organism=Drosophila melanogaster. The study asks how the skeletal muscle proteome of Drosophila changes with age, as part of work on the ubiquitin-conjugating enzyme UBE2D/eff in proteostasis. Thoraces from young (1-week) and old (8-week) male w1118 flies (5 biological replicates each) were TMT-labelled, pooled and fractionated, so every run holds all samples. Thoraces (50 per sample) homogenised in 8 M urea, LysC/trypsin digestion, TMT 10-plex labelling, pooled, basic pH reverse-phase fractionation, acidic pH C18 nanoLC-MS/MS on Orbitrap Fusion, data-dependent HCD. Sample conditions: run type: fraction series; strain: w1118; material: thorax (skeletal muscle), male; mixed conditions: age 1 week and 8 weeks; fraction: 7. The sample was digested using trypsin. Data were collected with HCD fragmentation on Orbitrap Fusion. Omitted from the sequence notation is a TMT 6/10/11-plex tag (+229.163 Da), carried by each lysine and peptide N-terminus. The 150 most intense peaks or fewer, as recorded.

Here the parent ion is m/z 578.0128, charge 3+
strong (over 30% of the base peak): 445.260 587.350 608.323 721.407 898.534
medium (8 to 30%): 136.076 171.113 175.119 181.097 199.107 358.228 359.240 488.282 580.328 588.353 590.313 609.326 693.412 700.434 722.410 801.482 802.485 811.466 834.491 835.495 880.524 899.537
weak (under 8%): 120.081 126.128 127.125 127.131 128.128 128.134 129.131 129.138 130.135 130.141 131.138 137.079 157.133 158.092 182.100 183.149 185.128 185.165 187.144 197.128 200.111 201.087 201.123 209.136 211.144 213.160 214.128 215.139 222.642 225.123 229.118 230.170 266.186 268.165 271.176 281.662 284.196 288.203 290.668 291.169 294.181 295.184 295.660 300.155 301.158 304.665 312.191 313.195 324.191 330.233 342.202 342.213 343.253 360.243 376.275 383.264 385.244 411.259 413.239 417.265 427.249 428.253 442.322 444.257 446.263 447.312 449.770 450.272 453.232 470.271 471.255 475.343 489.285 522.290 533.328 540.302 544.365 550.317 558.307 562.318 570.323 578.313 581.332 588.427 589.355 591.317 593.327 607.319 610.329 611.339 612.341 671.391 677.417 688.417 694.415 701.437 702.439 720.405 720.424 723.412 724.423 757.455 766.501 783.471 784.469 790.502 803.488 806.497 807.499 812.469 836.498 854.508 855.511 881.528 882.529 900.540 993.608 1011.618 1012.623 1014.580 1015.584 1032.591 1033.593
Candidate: QSYILPTIVEALR
Probability correct: 99%
PTMs: only the fixed ones
Chemical formula: C77[13C]4H135N18[15N]O22
Explained intensity: 92%
Bond coverage: 12 of 12
Neutral mass: 1731.017 Da
Residues whose order the peaks leave open: none
Ions assigned: 126.13 reporter ion; 127.13 reporter ion; 127.13 reporter ion; 128.13 reporter ion; 128.13 reporter ion; 129.13 reporter ion; 129.14 reporter ion; 130.14 reporter ion; 130.14 reporter ion; 131.14 reporter ion; 136.08 imm Y; 137.08 imm Y+i; 157.13 internal-AL-CO; 158.09 y1-NH3; 171.11 internal-PT-CO; 175.12 y1; 181.10 internal-PT-H2O; 182.10 internal-PT-H2O+i; 183.15 internal-LP-CO; 185.13 internal-AL; 185.17 internal-IV-CO; 187.14 internal-TI-CO; 197.13 internal-TI-H2O; 199.11 internal-PT; 200.11 internal-PT+i; 201.09 internal-EA; 201.12 internal-VE-CO; 211.14 internal-LP; 213.16 internal-IV; 215.14 internal-TI; 229.12 internal-VE; 230.17 tag ion; 271.18 y2-NH3; 288.20 y2; 294.18 y5^2; 300.16 internal-VEA; 301.16 internal-VEA+i; 312.19 internal-LPT; 313.20 internal-LPT+i; 324.19 internal-IVE-H2O; 330.23 a1; 342.20 internal-IVE; 342.21 y3-NH3; 358.23 b1; 359.24 y3; 360.24 y3+i; 411.26 internal-PTIV; 413.24 internal-IVEA; 417.27 a2; 427.25 b2-H2O; 428.25 b2-H2O+i; 445.26 b2; 446.26 b2+i; 449.77 y8^2; 450.27 y8^2+i; 470.27 y4-H2O; 471.26 y4-NH3; 488.28 y4; 489.29 y4+i; 540.30 internal-PTIVE; 570.32 y5-NH3; 580.33 a3; 581.33 a3+i; 587.35 y5; 588.35 y5+i; 589.36 y5+2i; 590.31 b3-H2O; 591.32 b3-H2O+i; 608.32 b3; 609.33 b3+i; 610.33 b3+2i; 611.34 internal-PTIVEA; 612.34 internal-PTIVEA+i; 693.41 a4; 694.42 a4+i; 700.43 y6; 701.44 y6+i; 702.44 y6+2i; 721.41 b4; 722.41 b4+i; 723.41 b4+2i; 783.47 y7-H2O; 784.47 y7-H2O+i; 801.48 y7; 802.49 y7+i; 803.49 y7+2i; 806.50 a5; 807.50 a5+i; 834.49 b5; 835.50 b5+i; 836.50 b5+2i; 880.52 y8-H2O; 881.53 y8-H2O+i; 882.53 y8-H2O+2i; 898.53 y8; 899.54 y8+i; 900.54 y8+2i; 993.61 y9-H2O; 1011.62 y9; 1012.62 y9+i; 1014.58 b7-H2O; 1015.58 b7-H2O+i; 1032.59 b7; 1033.59 b7+i